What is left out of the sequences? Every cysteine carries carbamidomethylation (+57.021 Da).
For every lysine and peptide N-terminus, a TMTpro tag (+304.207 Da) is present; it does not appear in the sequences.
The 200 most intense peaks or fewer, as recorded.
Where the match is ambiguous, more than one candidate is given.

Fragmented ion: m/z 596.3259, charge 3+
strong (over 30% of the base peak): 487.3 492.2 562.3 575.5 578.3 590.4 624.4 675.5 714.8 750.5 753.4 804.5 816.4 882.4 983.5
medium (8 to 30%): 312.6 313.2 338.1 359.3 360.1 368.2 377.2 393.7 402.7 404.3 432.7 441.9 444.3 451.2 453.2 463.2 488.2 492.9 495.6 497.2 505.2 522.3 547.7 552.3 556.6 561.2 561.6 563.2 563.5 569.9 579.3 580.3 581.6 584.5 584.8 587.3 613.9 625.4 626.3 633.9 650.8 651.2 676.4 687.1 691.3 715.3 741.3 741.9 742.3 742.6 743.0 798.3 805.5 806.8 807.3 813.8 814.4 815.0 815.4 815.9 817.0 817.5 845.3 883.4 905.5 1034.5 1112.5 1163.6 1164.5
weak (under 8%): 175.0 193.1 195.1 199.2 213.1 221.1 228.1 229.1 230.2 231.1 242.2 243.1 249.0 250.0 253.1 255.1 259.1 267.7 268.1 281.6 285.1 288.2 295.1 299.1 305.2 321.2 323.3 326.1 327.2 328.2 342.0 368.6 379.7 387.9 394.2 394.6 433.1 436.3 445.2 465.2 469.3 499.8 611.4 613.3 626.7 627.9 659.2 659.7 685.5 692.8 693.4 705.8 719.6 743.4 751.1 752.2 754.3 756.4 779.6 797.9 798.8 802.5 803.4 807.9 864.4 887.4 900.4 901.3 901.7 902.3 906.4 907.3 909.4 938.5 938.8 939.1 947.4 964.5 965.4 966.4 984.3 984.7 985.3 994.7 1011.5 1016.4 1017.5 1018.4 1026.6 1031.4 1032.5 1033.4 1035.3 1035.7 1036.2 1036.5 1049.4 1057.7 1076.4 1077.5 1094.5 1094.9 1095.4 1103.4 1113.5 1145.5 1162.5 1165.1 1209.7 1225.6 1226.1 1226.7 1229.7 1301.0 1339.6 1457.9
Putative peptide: GTVLETEEHQALR
Estimated probability: 99%
Modified residues: only the fixed ones; Elemental formula: C70[13C]7H128N20[15N]2O26; Precursor mass error: +0.7 ppm; Bond coverage: 10 of 12; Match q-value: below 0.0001; Protein match: Butyryl-CoA dehydrogenase (KY5_3581c, A0A291QA75); Protein's organism: Streptomyces formicae; Observed mass: 1785.956 Da; Order taken from the database: G1-T2, L12-R13
What each peak is: y_2+ (288.2), y_3+ (359.3), y_3+ isotope (360.1), y_6++ (377.2), y_7++ (441.9), b_6-H2O++ (444.3), b_2+ (463.2), y_4-H2O+ (469.3), y_4+ (487.3), y_4+ isotope (488.2), y_8++ (492.2), b_3+ (562.3), b_3+ isotope (563.2), p-H2O+++ (590.4), y_10++ (613.3), y_5+ (624.4), y_5+ isotope (625.4), b_9++ (650.8), b_4+ (675.5), b_4+ isotope (676.4), b_10++ (714.8), b_11++ (750.5), y_6+ (753.4), y_6+ isotope (754.3), b_5+ (804.5), b_5+ isotope (805.5), y_7+ (882.4), y_7+ isotope (883.4), b_6+ (905.5), b_6+ isotope (906.4), y_8+ (983.5), y_8+ isotope (984.3), b_7+ (1034.5), y_9+ (1112.5), y_9+ isotope (1113.5), b_8+ (1163.6), b_8+ isotope (1164.5), y_10+ (1225.6)

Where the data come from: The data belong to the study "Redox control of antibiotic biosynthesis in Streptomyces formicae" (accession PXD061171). The sample was sourced from Streptomyces formicae. Proteins were proteolysed with trypsin. Recorded with CID fragmentation (instrument: Orbitrap Eclipse). Fragment tolerance: 0.5 m/z.